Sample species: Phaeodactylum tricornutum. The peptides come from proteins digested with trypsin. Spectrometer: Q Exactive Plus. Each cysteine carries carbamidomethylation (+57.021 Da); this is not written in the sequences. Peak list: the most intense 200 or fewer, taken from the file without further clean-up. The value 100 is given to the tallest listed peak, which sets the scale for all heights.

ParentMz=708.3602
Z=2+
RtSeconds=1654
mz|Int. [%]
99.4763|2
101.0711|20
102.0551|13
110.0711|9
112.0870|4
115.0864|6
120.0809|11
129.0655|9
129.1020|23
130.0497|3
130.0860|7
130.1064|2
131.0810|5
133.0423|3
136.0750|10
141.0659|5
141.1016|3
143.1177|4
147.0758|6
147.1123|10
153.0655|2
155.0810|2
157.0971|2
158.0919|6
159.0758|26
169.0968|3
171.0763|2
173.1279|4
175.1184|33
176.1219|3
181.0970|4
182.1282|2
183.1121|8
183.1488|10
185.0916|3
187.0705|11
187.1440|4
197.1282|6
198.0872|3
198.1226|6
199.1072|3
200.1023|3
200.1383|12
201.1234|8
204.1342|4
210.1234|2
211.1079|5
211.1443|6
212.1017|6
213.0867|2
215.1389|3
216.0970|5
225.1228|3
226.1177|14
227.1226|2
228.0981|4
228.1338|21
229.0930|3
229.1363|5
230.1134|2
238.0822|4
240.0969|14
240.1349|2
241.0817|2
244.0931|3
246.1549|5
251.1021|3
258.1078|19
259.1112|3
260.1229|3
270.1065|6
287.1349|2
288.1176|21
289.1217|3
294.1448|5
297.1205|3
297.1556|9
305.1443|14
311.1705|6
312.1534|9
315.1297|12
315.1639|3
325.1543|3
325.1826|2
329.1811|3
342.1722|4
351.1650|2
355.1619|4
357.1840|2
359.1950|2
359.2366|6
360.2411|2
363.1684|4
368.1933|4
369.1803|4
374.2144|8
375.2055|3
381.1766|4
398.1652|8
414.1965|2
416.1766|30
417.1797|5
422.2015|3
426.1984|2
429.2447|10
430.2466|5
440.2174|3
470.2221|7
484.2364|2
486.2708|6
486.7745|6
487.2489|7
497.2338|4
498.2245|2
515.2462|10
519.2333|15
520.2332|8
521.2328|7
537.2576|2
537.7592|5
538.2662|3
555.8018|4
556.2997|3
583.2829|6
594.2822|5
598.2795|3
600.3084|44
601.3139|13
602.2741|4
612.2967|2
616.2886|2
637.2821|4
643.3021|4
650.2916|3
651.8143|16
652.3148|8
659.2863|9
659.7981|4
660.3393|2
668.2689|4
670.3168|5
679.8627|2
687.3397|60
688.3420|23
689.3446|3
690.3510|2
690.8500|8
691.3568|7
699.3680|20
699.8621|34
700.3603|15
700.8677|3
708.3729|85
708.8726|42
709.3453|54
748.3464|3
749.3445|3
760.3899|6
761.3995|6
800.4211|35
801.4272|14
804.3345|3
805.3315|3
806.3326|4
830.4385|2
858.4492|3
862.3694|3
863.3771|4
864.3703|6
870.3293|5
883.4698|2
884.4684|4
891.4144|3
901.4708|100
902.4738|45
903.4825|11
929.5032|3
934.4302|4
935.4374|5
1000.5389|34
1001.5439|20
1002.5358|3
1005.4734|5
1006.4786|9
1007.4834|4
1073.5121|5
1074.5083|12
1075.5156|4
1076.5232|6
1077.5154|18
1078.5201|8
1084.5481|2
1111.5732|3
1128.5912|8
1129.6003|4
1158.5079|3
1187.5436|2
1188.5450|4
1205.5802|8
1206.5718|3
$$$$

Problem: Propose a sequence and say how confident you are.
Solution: TGEQVTLSPEQAR (very high)

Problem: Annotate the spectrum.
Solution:
- imm Q, 101.0711
- imm E, 102.0551
- imm R-NH3, 112.0870
- a2+, 131.0810
- b2-H2O+, 141.0659
- internal-SP-CO, 157.0971
- y1-NH3+, 158.0919
- b2+, 159.0758
- internal-VT-CO, 173.1279
- y1+, 175.1184
- y1+ iso1, 176.1219
- internal-VT-H2O, 183.1121
- internal-SP, 185.0916
- internal-GE, 187.0705
- internal-TL-CO, 187.1440
- internal-TL-H2O, 197.1282
- internal-QA, 200.1023
- internal-QV-CO, 200.1383
- internal-VT, 201.1234
- internal-TL, 215.1389
- internal-QV, 228.1338
- internal-QV iso1, 229.1363
- internal-EQ-CO, 230.1134
- internal-EQ-H2O, 240.0969
- y2+, 246.1549
- internal-EQ, 258.1078
- internal-EQ iso1, 259.1112
- a3+, 260.1229
- b3-H2O+, 270.1065
- b3+, 288.1176
- b3+ iso1, 289.1217
- internal-GEQ-H2O, 297.1205
- internal-QVT-H2O, 311.1705
- internal-GEQ, 315.1297
- internal-QVT, 329.1811
- internal-PEQ, 355.1619
- y3-NH3+, 357.1840
- y3+, 374.2144
- b4-H2O+, 398.1652
- internal-GEQV, 414.1965
- b4+, 416.1766
- b4+ iso1, 417.1797
- internal-PEQA, 426.1984
- a5+, 487.2489
- b5-H2O+, 497.2338
- b5+, 515.2462
- y10-H2O++, 555.8018
- y10-H2O++ iso1, 556.2997
- y5-NH3+, 583.2829
- b6-H2O+, 598.2795
- y5+, 600.3084
- y5+ iso1, 601.3139
- b6+, 616.2886
- y6-NH3+, 670.3168
- y6+, 687.3397
- y6+ iso1, 688.3420
- y6+ iso2, 689.3446
- y6+ iso3, 690.3510
- y7+, 800.4211
- y7+ iso1, 801.4272
- y8+, 901.4708
- y8+ iso1, 902.4738
- y8+ iso2, 903.4825
- y9+, 1000.5389
- y9+ iso1, 1001.5439
- y10-NH3+, 1111.5732
- y10+, 1128.5912
- y10+ iso1, 1129.6003